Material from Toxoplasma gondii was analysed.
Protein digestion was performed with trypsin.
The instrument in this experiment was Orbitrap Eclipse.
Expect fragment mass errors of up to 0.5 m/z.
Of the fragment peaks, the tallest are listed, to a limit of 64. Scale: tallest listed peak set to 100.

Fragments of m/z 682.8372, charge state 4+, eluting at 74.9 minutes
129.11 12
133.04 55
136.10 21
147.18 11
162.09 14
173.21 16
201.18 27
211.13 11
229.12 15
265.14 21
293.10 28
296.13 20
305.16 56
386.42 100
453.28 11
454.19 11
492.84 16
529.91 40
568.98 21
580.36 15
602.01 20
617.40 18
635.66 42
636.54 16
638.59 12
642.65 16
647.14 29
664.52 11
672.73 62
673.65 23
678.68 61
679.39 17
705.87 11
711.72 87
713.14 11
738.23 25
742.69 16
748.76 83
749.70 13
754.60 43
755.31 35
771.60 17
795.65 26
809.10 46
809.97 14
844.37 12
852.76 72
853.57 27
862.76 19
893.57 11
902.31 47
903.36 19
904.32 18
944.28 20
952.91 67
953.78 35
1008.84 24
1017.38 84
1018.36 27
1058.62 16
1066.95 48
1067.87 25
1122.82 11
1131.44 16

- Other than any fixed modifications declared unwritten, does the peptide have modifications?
  Yes, report carbamidomethylation on C3.

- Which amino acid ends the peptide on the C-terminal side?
  K, that is, lysine.

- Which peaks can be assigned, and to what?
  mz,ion
386.42,y6++
711.72,y18+++
1017.38,y17++
748.76,b13++
852.76,y14++
952.91,y16++
305.16,b3
1066.95,y18++
902.31,y15++
809.10,y20+++
754.60,y19+++
635.66,y16+++
795.65,y13++
738.23,y12++
136.10,immonium Y
602.01,y15+++
617.40,y10++
771.60,y6
1131.44,y19++
129.11,y1-H2O
147.18,y1

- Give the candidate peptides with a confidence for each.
  SGC[Carbamidomethyl]YEVETVNDLKEFADVRQQLK [99%]